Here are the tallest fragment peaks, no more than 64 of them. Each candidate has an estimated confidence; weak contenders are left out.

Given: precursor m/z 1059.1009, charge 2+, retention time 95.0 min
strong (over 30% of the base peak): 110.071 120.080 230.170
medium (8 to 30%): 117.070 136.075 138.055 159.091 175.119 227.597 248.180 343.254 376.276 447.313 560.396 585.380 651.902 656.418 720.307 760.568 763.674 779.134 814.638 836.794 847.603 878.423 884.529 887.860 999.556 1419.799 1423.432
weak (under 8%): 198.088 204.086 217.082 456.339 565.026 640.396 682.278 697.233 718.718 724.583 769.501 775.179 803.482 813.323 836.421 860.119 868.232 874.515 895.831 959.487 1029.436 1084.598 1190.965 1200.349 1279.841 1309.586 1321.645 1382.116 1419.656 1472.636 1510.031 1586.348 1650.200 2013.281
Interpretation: (+229.16)-LLEALDDMLAQDIAK(+229.16)
Match confidence: very strong
PTMs: a TMT 6/10/11-plex tag on the N-terminus and a TMT 6/10/11-plex tag on K15; Elemental formula: C88[13C]8H163N19[15N]2O29S; Theoretical neutral mass: 2116.1855 Da; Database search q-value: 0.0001; Order taken from the database: M8-L9, Q11-D12
Peak identities:
  376.276 y1
  447.313 y2
  560.396 y3
  803.482 y5
  874.515 y6
  343.254 b1
  456.339 b2
  585.380 b3
  656.418 b4
  769.501 b5
  884.529 b6
  999.556 b7
  230.170 intact tag

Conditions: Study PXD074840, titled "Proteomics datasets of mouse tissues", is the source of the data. Taxonomy: Mus musculus. Sample conditions: strain: C57BL/6N; sex: male and female mixed in TMT set. Proteins were subjected to digestion with trypsin. The fragmentation method was HCD, and the measurements were made on Orbitrap Exploris 240.